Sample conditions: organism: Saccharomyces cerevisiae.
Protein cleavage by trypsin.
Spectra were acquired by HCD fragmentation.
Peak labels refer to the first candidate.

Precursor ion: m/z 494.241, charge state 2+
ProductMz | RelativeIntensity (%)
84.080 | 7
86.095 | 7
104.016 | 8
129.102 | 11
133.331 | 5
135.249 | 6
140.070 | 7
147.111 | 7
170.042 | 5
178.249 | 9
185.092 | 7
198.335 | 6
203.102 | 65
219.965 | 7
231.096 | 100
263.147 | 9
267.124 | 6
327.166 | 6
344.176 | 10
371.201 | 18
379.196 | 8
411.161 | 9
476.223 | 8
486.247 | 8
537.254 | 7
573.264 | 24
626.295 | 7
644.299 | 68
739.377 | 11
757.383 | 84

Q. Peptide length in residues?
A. Length: 9 residues.

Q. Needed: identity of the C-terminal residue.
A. That is lysine (K).

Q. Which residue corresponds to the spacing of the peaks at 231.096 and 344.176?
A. That is a gap of 113.080, so it matches leucine or isoleucine (L/I) (residue mass 113.084).

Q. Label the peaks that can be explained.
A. y1 +K 147.11; y3 +HS 371.20; y5 +SD 573.26; y6 +A 644.30; y7 +I 757.38; y7²⁺ 379.20; b2 +TE 231.10; b3 +I 344.18; y1-H2O 129.10; y6-H2O 626.30; y7-H2O 739.38; a2 203.10; internal ASDH 411.16; Imm-K-NH3 84.08; Imm-L/I 86.10

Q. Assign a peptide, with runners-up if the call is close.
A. TEIASDHSK [99%]